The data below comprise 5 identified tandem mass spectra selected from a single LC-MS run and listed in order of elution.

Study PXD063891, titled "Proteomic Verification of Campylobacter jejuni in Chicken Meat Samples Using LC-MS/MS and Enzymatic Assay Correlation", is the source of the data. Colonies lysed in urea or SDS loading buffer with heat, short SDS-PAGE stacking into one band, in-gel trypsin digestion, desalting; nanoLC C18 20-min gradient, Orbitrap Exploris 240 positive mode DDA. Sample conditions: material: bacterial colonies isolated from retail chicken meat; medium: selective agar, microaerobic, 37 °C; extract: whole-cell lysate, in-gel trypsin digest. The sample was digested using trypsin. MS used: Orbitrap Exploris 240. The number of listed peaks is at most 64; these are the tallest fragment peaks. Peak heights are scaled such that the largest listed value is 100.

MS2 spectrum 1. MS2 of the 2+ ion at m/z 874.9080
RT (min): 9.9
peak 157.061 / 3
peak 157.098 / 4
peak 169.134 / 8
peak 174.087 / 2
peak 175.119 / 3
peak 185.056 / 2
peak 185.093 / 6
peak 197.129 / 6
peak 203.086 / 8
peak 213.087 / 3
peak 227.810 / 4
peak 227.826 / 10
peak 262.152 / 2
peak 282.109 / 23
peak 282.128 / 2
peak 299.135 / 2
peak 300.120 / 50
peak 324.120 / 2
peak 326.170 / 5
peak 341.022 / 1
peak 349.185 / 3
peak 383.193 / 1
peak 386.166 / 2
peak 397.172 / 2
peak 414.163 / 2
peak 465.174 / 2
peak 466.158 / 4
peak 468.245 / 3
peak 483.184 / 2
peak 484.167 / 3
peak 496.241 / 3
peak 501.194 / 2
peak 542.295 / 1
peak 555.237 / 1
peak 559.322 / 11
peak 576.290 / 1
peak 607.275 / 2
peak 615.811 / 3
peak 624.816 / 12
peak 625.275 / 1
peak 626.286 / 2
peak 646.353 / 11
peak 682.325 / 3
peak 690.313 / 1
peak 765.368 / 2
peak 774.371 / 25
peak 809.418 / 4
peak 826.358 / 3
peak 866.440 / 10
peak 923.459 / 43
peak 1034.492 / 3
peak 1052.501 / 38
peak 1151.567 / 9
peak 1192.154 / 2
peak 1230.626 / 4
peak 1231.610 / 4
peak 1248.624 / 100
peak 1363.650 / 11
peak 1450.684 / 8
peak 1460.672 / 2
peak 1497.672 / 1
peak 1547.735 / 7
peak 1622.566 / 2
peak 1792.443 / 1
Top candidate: SNPSDPVEGGYSPLSSR (prob. 99%)
Identified fragments:
peak 157.061 / 3 [unassigned]
peak 157.098 / 4 [PS-CO internal]
peak 169.134 / 8 [PV-CO internal]
peak 174.087 / 2 [a2]
peak 175.119 / 3 [y1]
peak 185.056 / 2 [b2-NH3]
peak 185.093 / 6 [PS internal]
peak 197.129 / 6 [PV internal]
peak 203.086 / 8 [unassigned]
peak 213.087 / 3 [DP internal]
peak 227.810 / 4 [unassigned]
peak 227.826 / 10 [unassigned]
peak 262.152 / 2 [y2]
peak 282.109 / 23 [b3-NH3]
peak 282.128 / 2 [unassigned]
peak 299.135 / 2 [b3]
peak 300.120 / 50 [PSD internal]
peak 324.120 / 2 [unassigned]
peak 326.170 / 5 [PVE internal]
peak 341.022 / 1 [unassigned]
peak 349.185 / 3 [y3]
peak 383.193 / 1 [PVEG internal]
peak 386.166 / 2 [b4]
peak 397.172 / 2 [PSDP internal]
peak 414.163 / 2 [NPSD internal]
peak 465.174 / 2 [unassigned]
peak 466.158 / 4 [unassigned]
peak 468.245 / 3 [unassigned]
peak 483.184 / 2 [b5-H2O]
peak 484.167 / 3 [b5-NH3]
peak 496.241 / 3 [PSDPV internal]
peak 501.194 / 2 [b5]
peak 542.295 / 1 [y5-NH3]
peak 555.237 / 1 [unassigned]
peak 559.322 / 11 [y5]
peak 576.290 / 1 [y11^2]
peak 607.275 / 2 [unassigned]
peak 615.811 / 3 [y12-H2O^2]
peak 624.816 / 12 [y12^2]
peak 625.275 / 1 [unassigned]
peak 626.286 / 2 [unassigned]
peak 646.353 / 11 [y6]
peak 682.325 / 3 [y13^2]
peak 690.313 / 1 [unassigned]
peak 765.368 / 2 [y15-H2O^2]
peak 774.371 / 25 [y15^2]
peak 809.418 / 4 [y7]
peak 826.358 / 3 [b8]
peak 866.440 / 10 [y8]
peak 923.459 / 43 [y9]
peak 1034.492 / 3 [y10-H2O]
peak 1052.501 / 38 [y10]
peak 1151.567 / 9 [y11]
peak 1192.154 / 2 [unassigned]
peak 1230.626 / 4 [unassigned]
peak 1231.610 / 4 [unassigned]
peak 1248.624 / 100 [y12]
peak 1363.650 / 11 [y13]
peak 1450.684 / 8 [y14]
peak 1460.672 / 2 [unassigned]
peak 1497.672 / 1 [unassigned]
peak 1547.735 / 7 [y15]
peak 1622.566 / 2 [unassigned]
peak 1792.443 / 1 [unassigned]

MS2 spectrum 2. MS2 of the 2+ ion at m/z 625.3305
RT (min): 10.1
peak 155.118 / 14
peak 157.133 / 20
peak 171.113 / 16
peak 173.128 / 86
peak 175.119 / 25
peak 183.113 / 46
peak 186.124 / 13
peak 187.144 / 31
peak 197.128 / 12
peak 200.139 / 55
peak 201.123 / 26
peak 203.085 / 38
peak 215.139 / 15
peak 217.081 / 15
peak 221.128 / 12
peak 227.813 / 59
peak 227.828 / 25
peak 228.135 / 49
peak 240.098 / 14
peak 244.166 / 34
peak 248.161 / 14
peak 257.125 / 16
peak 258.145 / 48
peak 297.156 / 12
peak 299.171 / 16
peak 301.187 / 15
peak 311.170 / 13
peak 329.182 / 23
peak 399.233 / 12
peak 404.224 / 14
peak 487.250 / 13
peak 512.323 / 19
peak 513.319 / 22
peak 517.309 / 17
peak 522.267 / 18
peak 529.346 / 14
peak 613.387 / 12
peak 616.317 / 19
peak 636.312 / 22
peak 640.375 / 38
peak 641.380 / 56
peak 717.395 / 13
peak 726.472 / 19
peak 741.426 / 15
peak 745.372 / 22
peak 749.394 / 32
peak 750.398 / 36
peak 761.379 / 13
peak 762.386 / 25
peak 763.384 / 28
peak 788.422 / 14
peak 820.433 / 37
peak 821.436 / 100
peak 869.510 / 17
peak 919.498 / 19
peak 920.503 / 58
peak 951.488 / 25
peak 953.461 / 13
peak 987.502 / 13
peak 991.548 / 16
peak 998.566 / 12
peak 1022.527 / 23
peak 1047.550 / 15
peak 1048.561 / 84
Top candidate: NIAYAVASADVR (prob. 90%)
Identified fragments:
peak 155.118 / 14 [unassigned]
peak 157.133 / 20 [unassigned]
peak 171.113 / 16 [unassigned]
peak 173.128 / 86 [unassigned]
peak 175.119 / 25 [y1]
peak 183.113 / 46 [unassigned]
peak 186.124 / 13 [unassigned]
peak 187.144 / 31 [unassigned]
peak 197.128 / 12 [unassigned]
peak 200.139 / 55 [a2]
peak 201.123 / 26 [unassigned]
peak 203.085 / 38 [unassigned]
peak 215.139 / 15 [unassigned]
peak 217.081 / 15 [unassigned]
peak 221.128 / 12 [unassigned]
peak 227.813 / 59 [unassigned]
peak 227.828 / 25 [unassigned]
peak 228.135 / 49 [b2]
peak 240.098 / 14 [unassigned]
peak 244.166 / 34 [unassigned]
peak 248.161 / 14 [unassigned]
peak 257.125 / 16 [unassigned]
peak 258.145 / 48 [unassigned]
peak 297.156 / 12 [unassigned]
peak 299.171 / 16 [b3]
peak 301.187 / 15 [unassigned]
peak 311.170 / 13 [unassigned]
peak 329.182 / 23 [unassigned]
peak 399.233 / 12 [unassigned]
peak 404.224 / 14 [unassigned]
peak 487.250 / 13 [unassigned]
peak 512.323 / 19 [unassigned]
peak 513.319 / 22 [unassigned]
peak 517.309 / 17 [unassigned]
peak 522.267 / 18 [unassigned]
peak 529.346 / 14 [unassigned]
peak 613.387 / 12 [unassigned]
peak 616.317 / 19 [unassigned]
peak 636.312 / 22 [unassigned]
peak 640.375 / 38 [unassigned]
peak 641.380 / 56 [unassigned]
peak 717.395 / 13 [y7]
peak 726.472 / 19 [unassigned]
peak 741.426 / 15 [unassigned]
peak 745.372 / 22 [unassigned]
peak 749.394 / 32 [unassigned]
peak 750.398 / 36 [unassigned]
peak 761.379 / 13 [unassigned]
peak 762.386 / 25 [unassigned]
peak 763.384 / 28 [unassigned]
peak 788.422 / 14 [y8]
peak 820.433 / 37 [unassigned]
peak 821.436 / 100 [unassigned]
peak 869.510 / 17 [unassigned]
peak 919.498 / 19 [unassigned]
peak 920.503 / 58 [unassigned]
peak 951.488 / 25 [y9]
peak 953.461 / 13 [unassigned]
peak 987.502 / 13 [unassigned]
peak 991.548 / 16 [unassigned]
peak 998.566 / 12 [unassigned]
peak 1022.527 / 23 [y10]
peak 1047.550 / 15 [unassigned]
peak 1048.561 / 84 [unassigned]

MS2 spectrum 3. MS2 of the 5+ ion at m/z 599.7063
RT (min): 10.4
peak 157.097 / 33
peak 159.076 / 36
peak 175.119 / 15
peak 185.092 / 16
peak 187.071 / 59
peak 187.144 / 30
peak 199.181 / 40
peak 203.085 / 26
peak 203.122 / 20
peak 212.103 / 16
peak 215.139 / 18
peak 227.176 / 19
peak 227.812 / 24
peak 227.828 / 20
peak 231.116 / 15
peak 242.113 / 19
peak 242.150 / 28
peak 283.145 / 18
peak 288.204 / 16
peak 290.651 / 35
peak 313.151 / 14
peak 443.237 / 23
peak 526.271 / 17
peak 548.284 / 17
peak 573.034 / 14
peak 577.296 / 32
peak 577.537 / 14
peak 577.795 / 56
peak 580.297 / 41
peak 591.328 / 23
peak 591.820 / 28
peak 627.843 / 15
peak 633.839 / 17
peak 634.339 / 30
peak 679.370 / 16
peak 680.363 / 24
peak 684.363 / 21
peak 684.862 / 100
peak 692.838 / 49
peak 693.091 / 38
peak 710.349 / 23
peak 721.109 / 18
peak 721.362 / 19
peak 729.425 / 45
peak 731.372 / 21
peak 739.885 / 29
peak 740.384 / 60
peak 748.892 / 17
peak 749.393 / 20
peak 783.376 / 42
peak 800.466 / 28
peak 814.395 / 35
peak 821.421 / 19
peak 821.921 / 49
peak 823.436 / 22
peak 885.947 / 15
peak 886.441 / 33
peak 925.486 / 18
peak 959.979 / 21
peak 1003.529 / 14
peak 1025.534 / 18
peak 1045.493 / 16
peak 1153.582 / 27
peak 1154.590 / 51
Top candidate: ILVLDRDDADESTGHGSPLPNLVHGGPGR (prob. 90%)
Identified fragments:
peak 157.097 / 33 [unassigned]
peak 159.076 / 36 [unassigned]
peak 175.119 / 15 [y1]
peak 185.092 / 16 [unassigned]
peak 187.071 / 59 [unassigned]
peak 187.144 / 30 [unassigned]
peak 199.181 / 40 [a2]
peak 203.085 / 26 [unassigned]
peak 203.122 / 20 [unassigned]
peak 212.103 / 16 [unassigned]
peak 215.139 / 18 [unassigned]
peak 227.176 / 19 [b2]
peak 227.812 / 24 [unassigned]
peak 227.828 / 20 [unassigned]
peak 231.116 / 15 [unassigned]
peak 242.113 / 19 [unassigned]
peak 242.150 / 28 [unassigned]
peak 283.145 / 18 [unassigned]
peak 288.204 / 16 [unassigned]
peak 290.651 / 35 [y6^2]
peak 313.151 / 14 [unassigned]
peak 443.237 / 23 [y5]
peak 526.271 / 17 [unassigned]
peak 548.284 / 17 [unassigned]
peak 573.034 / 14 [unassigned]
peak 577.296 / 32 [unassigned]
peak 577.537 / 14 [unassigned]
peak 577.795 / 56 [unassigned]
peak 580.297 / 41 [y6]
peak 591.328 / 23 [unassigned]
peak 591.820 / 28 [unassigned]
peak 627.843 / 15 [unassigned]
peak 633.839 / 17 [unassigned]
peak 634.339 / 30 [unassigned]
peak 679.370 / 16 [y7]
peak 680.363 / 24 [unassigned]
peak 684.363 / 21 [unassigned]
peak 684.862 / 100 [unassigned]
peak 692.838 / 49 [unassigned]
peak 693.091 / 38 [unassigned]
peak 710.349 / 23 [unassigned]
peak 721.109 / 18 [unassigned]
peak 721.362 / 19 [unassigned]
peak 729.425 / 45 [unassigned]
peak 731.372 / 21 [unassigned]
peak 739.885 / 29 [unassigned]
peak 740.384 / 60 [unassigned]
peak 748.892 / 17 [unassigned]
peak 749.393 / 20 [unassigned]
peak 783.376 / 42 [unassigned]
peak 800.466 / 28 [unassigned]
peak 814.395 / 35 [y24^3]
peak 821.421 / 19 [unassigned]
peak 821.921 / 49 [unassigned]
peak 823.436 / 22 [unassigned]
peak 885.947 / 15 [unassigned]
peak 886.441 / 33 [unassigned]
peak 925.486 / 18 [unassigned]
peak 959.979 / 21 [unassigned]
peak 1003.529 / 14 [y10]
peak 1025.534 / 18 [unassigned]
peak 1045.493 / 16 [unassigned]
peak 1153.582 / 27 [unassigned]
peak 1154.590 / 51 [unassigned]

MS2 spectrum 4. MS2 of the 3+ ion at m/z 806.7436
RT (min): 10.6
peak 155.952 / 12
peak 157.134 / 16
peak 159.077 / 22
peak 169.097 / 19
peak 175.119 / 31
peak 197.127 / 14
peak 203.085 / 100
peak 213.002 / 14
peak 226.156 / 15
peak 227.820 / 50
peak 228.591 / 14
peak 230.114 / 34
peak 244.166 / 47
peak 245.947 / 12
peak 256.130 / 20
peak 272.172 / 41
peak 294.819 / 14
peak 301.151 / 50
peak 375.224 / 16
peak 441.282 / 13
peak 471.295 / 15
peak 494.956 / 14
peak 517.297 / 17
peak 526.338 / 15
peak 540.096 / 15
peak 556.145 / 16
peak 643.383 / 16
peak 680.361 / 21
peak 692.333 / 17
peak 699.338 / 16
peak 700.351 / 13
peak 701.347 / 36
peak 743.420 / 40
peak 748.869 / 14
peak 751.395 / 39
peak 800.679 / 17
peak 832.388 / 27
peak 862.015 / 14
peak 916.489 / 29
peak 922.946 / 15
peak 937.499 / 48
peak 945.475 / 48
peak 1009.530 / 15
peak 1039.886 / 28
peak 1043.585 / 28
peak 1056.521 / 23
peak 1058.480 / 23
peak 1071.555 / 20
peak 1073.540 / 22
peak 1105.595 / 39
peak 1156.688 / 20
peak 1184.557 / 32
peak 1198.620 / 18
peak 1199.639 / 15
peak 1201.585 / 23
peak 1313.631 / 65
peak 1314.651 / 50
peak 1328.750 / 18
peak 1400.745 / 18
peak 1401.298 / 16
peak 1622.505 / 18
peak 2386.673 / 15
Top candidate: VGVETVRGEEAADPASVAYAAVEK (prob. 90%)
Identified fragments:
peak 155.952 / 12 [unassigned]
peak 157.134 / 16 [unassigned]
peak 159.077 / 22 [unassigned]
peak 169.097 / 19 [unassigned]
peak 175.119 / 31 [unassigned]
peak 197.127 / 14 [unassigned]
peak 203.085 / 100 [unassigned]
peak 213.002 / 14 [unassigned]
peak 226.156 / 15 [unassigned]
peak 227.820 / 50 [unassigned]
peak 228.591 / 14 [unassigned]
peak 230.114 / 34 [unassigned]
peak 244.166 / 47 [unassigned]
peak 245.947 / 12 [unassigned]
peak 256.130 / 20 [unassigned]
peak 272.172 / 41 [unassigned]
peak 294.819 / 14 [unassigned]
peak 301.151 / 50 [unassigned]
peak 375.224 / 16 [y3]
peak 441.282 / 13 [unassigned]
peak 471.295 / 15 [unassigned]
peak 494.956 / 14 [unassigned]
peak 517.297 / 17 [y5]
peak 526.338 / 15 [unassigned]
peak 540.096 / 15 [unassigned]
peak 556.145 / 16 [unassigned]
peak 643.383 / 16 [unassigned]
peak 680.361 / 21 [y6]
peak 692.333 / 17 [unassigned]
peak 699.338 / 16 [unassigned]
peak 700.351 / 13 [unassigned]
peak 701.347 / 36 [unassigned]
peak 743.420 / 40 [unassigned]
peak 748.869 / 14 [unassigned]
peak 751.395 / 39 [y7]
peak 800.679 / 17 [unassigned]
peak 832.388 / 27 [unassigned]
peak 862.015 / 14 [unassigned]
peak 916.489 / 29 [unassigned]
peak 922.946 / 15 [unassigned]
peak 937.499 / 48 [y9]
peak 945.475 / 48 [unassigned]
peak 1009.530 / 15 [unassigned]
peak 1039.886 / 28 [unassigned]
peak 1043.585 / 28 [unassigned]
peak 1056.521 / 23 [b10]
peak 1058.480 / 23 [unassigned]
peak 1071.555 / 20 [unassigned]
peak 1073.540 / 22 [unassigned]
peak 1105.595 / 39 [y11]
peak 1156.688 / 20 [unassigned]
peak 1184.557 / 32 [unassigned]
peak 1198.620 / 18 [unassigned]
peak 1199.639 / 15 [unassigned]
peak 1201.585 / 23 [unassigned]
peak 1313.631 / 65 [b13]
peak 1314.651 / 50 [unassigned]
peak 1328.750 / 18 [unassigned]
peak 1400.745 / 18 [unassigned]
peak 1401.298 / 16 [unassigned]
peak 1622.505 / 18 [unassigned]
peak 2386.673 / 15 [unassigned]

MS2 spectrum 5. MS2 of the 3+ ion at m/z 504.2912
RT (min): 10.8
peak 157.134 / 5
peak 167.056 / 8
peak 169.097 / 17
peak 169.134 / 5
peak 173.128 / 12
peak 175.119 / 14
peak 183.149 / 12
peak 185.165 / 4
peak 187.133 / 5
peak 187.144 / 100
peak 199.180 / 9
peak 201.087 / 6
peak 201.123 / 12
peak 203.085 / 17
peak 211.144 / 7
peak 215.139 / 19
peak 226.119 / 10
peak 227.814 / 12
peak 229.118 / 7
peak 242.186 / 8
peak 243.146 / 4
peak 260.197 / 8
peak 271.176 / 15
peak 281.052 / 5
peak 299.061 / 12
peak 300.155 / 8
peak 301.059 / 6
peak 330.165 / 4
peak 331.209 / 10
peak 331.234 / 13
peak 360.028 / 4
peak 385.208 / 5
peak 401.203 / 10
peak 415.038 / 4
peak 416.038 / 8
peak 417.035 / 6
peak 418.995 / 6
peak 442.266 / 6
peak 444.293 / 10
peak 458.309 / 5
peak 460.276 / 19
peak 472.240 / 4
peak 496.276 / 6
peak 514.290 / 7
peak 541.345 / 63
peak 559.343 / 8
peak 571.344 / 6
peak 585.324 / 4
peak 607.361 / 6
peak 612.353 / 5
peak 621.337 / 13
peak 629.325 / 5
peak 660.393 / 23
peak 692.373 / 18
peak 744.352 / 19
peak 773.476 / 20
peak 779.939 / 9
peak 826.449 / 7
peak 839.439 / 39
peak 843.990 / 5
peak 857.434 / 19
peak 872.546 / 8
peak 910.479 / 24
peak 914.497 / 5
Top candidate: KQTAAEDLIPLVGR (prob. 99%)
Identified fragments:
peak 157.134 / 5 [unassigned]
peak 167.056 / 8 [unassigned]
peak 169.097 / 17 [unassigned]
peak 169.134 / 5 [unassigned]
peak 173.128 / 12 [unassigned]
peak 175.119 / 14 [y1]
peak 183.149 / 12 [unassigned]
peak 185.165 / 4 [unassigned]
peak 187.133 / 5 [unassigned]
peak 187.144 / 100 [unassigned]
peak 199.180 / 9 [unassigned]
peak 201.087 / 6 [unassigned]
peak 201.123 / 12 [unassigned]
peak 203.085 / 17 [unassigned]
peak 211.144 / 7 [unassigned]
peak 215.139 / 19 [unassigned]
peak 226.119 / 10 [unassigned]
peak 227.814 / 12 [unassigned]
peak 229.118 / 7 [unassigned]
peak 242.186 / 8 [unassigned]
peak 243.146 / 4 [unassigned]
peak 260.197 / 8 [unassigned]
peak 271.176 / 15 [y5^2]
peak 281.052 / 5 [unassigned]
peak 299.061 / 12 [unassigned]
peak 300.155 / 8 [unassigned]
peak 301.059 / 6 [unassigned]
peak 330.165 / 4 [unassigned]
peak 331.209 / 10 [y3]
peak 331.234 / 13 [unassigned]
peak 360.028 / 4 [unassigned]
peak 385.208 / 5 [unassigned]
peak 401.203 / 10 [unassigned]
peak 415.038 / 4 [unassigned]
peak 416.038 / 8 [unassigned]
peak 417.035 / 6 [unassigned]
peak 418.995 / 6 [unassigned]
peak 442.266 / 6 [unassigned]
peak 444.293 / 10 [y4]
peak 458.309 / 5 [unassigned]
peak 460.276 / 19 [unassigned]
peak 472.240 / 4 [unassigned]
peak 496.276 / 6 [unassigned]
peak 514.290 / 7 [unassigned]
peak 541.345 / 63 [y5]
peak 559.343 / 8 [unassigned]
peak 571.344 / 6 [unassigned]
peak 585.324 / 4 [unassigned]
peak 607.361 / 6 [unassigned]
peak 612.353 / 5 [unassigned]
peak 621.337 / 13 [unassigned]
peak 629.325 / 5 [b6]
peak 660.393 / 23 [unassigned]
peak 692.373 / 18 [unassigned]
peak 744.352 / 19 [b7]
peak 773.476 / 20 [unassigned]
peak 779.939 / 9 [unassigned]
peak 826.449 / 7 [unassigned]
peak 839.439 / 39 [unassigned]
peak 843.990 / 5 [unassigned]
peak 857.434 / 19 [b8]
peak 872.546 / 8 [unassigned]
peak 910.479 / 24 [unassigned]
peak 914.497 / 5 [unassigned]